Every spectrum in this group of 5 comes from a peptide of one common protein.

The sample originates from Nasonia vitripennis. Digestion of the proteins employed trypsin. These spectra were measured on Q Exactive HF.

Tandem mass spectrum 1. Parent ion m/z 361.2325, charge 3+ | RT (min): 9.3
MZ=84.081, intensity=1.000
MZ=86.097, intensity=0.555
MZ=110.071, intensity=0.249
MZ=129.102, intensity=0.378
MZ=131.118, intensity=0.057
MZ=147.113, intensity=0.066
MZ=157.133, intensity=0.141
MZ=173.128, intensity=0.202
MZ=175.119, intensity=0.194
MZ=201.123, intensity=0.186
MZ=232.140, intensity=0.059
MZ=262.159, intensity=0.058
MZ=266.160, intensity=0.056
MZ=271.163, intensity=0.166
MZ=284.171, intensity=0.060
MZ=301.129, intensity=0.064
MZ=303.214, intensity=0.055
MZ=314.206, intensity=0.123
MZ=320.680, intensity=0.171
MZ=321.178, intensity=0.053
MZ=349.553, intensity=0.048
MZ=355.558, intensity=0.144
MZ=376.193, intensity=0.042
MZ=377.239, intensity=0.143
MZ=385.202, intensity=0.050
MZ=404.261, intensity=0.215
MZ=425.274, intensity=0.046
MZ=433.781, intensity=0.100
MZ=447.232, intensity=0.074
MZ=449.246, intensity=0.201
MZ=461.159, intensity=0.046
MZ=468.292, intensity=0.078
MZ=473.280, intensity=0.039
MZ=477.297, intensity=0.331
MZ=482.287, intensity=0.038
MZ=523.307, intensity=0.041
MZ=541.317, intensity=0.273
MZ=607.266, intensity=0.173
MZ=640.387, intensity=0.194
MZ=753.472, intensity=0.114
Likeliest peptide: KSLLVHTKR [secure, 99%]
Ion assignments: 84.08 [imm. K-NH3], 86.10 [imm. L/I], 110.07 [imm. H], 173.13 [SL-CO internal], 175.12 [y1], 201.12 [SL internal], 262.16 [y4-H2O²⁺], 271.16 [y4²⁺], 303.21 [y2], 314.21 [SLL internal], 355.56 [precursor-NH3³⁺], 377.24 [y6²⁺], 404.26 [y3], 425.27 [b4-NH3], 433.78 [y7²⁺], 468.29 [y8-H2O²⁺], 477.30 [y8²⁺], 523.31 [y4-H2O], 541.32 [y4], 640.39 [y5], 753.47 [y6]

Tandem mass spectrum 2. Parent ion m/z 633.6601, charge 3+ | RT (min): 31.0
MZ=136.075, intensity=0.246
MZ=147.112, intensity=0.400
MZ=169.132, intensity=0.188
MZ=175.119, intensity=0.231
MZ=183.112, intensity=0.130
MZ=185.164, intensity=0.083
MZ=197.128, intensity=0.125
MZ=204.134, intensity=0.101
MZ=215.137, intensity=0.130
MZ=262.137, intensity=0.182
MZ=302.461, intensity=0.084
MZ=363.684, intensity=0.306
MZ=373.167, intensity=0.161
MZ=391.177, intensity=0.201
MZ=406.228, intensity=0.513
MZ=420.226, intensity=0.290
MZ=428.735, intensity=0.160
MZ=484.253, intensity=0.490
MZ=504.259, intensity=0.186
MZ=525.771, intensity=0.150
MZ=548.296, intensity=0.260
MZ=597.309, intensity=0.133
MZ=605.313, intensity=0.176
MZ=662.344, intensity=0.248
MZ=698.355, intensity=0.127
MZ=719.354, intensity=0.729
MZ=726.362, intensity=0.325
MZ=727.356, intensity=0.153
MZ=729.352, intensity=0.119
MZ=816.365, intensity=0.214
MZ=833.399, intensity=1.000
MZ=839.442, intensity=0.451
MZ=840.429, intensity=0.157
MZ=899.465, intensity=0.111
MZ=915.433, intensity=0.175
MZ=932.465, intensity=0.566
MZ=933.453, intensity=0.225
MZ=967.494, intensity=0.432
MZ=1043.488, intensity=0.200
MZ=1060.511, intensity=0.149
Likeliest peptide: KAHIM[Oxidation]EIQVNGGTIEDK [secure, 99%]
Ion assignments: 147.11 [y1], 183.11 [b2-NH3], 197.13 [TI-H2O internal], 215.14 [TI internal], 262.14 [y2], 363.68 [b6²⁺], 373.17 [y3-H2O], 391.18 [y3], 420.23 [b7²⁺], 484.25 [b8²⁺], 504.26 [y4], 597.31 [b5], 605.31 [y5], 662.34 [y6], 698.36 [b13²⁺], 719.35 [y7], 726.36 [b6], 816.37 [y8-NH3], 833.40 [y8], 839.44 [b7], 915.43 [y9-NH3], 932.47 [y9], 967.49 [b8], 1043.49 [y10-NH3], 1060.51 [y10]

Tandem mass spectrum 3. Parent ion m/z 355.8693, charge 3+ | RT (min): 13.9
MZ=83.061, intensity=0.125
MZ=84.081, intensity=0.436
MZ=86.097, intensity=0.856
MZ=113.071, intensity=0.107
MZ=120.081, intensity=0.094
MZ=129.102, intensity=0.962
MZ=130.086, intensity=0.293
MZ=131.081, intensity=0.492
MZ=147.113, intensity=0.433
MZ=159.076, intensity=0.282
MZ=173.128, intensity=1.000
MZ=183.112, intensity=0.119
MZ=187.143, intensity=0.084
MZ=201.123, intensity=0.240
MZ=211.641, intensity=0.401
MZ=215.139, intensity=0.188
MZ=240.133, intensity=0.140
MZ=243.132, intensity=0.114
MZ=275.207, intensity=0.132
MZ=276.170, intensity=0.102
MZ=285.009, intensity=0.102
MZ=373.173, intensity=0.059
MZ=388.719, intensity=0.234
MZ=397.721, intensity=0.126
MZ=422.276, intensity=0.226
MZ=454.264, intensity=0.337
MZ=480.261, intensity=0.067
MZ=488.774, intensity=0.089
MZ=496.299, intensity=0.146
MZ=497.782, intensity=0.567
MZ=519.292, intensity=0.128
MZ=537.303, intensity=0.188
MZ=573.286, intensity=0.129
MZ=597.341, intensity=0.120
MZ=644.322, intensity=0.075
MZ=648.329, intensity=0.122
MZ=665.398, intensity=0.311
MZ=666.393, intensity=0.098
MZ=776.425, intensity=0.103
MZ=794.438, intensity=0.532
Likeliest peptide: ASIEKDFKK [secure, 99%]
Ion assignments: 84.08 [imm. K-NH3], 86.10 [imm. L/I], 120.08 [imm. F], 129.10 [y1-H2O], 130.09 [y1-NH3], 131.08 [a2], 147.11 [y1], 159.08 [b2], 173.13 [SI-CO internal], 183.11 [SI-H2O internal], 201.12 [SI internal], 211.64 [y3²⁺], 215.14 [IE-CO internal], 243.13 [IE internal], 275.21 [y2], 276.17 [FK internal], 373.17 [EKD internal], 388.72 [y6-H2O²⁺], 397.72 [y6²⁺], 422.28 [y3], 454.26 [y7²⁺], 488.77 [y8-H2O²⁺], 497.78 [y8²⁺], 519.29 [y4-H2O], 537.30 [y4], 644.32 [b6], 665.40 [y5], 776.43 [y6-H2O], 794.44 [y6]

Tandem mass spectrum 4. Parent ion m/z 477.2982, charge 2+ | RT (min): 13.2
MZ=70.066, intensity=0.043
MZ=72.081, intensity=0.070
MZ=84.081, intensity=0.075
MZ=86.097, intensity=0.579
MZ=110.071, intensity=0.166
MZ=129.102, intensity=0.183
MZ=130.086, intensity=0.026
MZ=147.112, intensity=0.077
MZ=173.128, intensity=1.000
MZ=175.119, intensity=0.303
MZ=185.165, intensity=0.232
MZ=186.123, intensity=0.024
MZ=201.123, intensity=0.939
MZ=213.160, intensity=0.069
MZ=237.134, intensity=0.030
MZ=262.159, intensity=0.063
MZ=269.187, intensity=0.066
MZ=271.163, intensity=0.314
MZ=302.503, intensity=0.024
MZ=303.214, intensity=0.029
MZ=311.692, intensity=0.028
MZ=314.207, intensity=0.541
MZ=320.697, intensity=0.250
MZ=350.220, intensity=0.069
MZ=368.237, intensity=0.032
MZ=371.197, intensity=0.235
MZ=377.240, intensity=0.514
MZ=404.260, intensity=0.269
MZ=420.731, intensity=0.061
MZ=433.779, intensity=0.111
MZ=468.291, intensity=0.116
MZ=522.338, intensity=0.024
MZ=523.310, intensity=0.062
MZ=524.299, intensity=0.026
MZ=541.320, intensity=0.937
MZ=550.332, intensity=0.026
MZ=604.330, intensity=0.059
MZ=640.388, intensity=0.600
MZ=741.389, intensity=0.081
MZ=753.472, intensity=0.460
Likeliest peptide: SLLVHTKR [secure, 99%]
Ion assignments: 72.08 [imm. V], 84.08 [imm. K-NH3], 86.10 [imm. L/I], 110.07 [imm. H], 173.13 [a2], 175.12 [y1], 185.17 [LV-CO internal], 201.12 [b2], 213.16 [LV internal], 237.13 [VH internal], 262.16 [y4-H2O²⁺], 271.16 [y4²⁺], 303.21 [y2], 311.69 [y5-H2O²⁺], 314.21 [b3], 320.70 [y5²⁺], 350.22 [LVH internal], 368.24 [y6-H2O²⁺], 377.24 [y6²⁺], 404.26 [y3], 433.78 [y7²⁺], 468.29 [precursor-H2O²⁺], 522.34 [a5], 523.31 [y4-H2O], 541.32 [y4], 550.33 [b5], 640.39 [y5], 753.47 [y6]

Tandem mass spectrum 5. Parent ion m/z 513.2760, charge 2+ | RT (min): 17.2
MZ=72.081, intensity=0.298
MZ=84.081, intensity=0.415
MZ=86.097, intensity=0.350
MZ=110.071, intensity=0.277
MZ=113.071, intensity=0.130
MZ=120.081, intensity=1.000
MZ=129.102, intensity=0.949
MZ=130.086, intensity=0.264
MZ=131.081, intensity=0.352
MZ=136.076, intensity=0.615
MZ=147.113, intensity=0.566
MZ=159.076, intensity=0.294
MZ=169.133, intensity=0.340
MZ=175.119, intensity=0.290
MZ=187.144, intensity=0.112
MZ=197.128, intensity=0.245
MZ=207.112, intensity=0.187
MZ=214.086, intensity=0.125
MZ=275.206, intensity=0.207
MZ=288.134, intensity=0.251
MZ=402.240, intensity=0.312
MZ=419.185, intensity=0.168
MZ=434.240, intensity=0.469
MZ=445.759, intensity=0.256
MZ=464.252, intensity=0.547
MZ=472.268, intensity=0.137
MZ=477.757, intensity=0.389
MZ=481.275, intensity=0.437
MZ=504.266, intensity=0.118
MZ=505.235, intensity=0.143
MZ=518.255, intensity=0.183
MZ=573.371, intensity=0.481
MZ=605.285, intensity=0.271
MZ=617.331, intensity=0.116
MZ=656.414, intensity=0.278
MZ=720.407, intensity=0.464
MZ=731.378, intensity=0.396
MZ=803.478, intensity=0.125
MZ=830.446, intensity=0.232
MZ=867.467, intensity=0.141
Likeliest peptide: ASFM[Oxidation]GQLKK [secure, 99%]
Ion assignments: 84.08 [imm. K-NH3], 86.10 [imm. L/I], 120.08 [imm. F], 129.10 [y1-H2O], 130.09 [y1-NH3], 131.08 [a2], 147.11 [y1], 159.08 [b2], 275.21 [y2], 288.13 [b3-H2O], 402.24 [y7-CH4SO²⁺], 434.24 [y7²⁺], 445.76 [y8-CH4SO²⁺], 477.76 [y8²⁺], 481.28 [precursor-CH4SO²⁺], 504.27 [precursor-H2O²⁺], 573.37 [y5], 720.41 [y6], 803.48 [y7-CH4SO], 867.47 [y7]

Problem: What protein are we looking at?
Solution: 60S ribosomal protein L3 (A0A7M7HF12).

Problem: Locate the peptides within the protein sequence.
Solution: ASIEKDFKK (131-139), KAHIMEIQVNGGTIEDK (164-180), KSLLVHTKR (336-344), SLLVHTKR (337-344), ASFMGQLKK (373-381).

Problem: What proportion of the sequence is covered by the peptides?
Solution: 44 out of 406 residues (11%).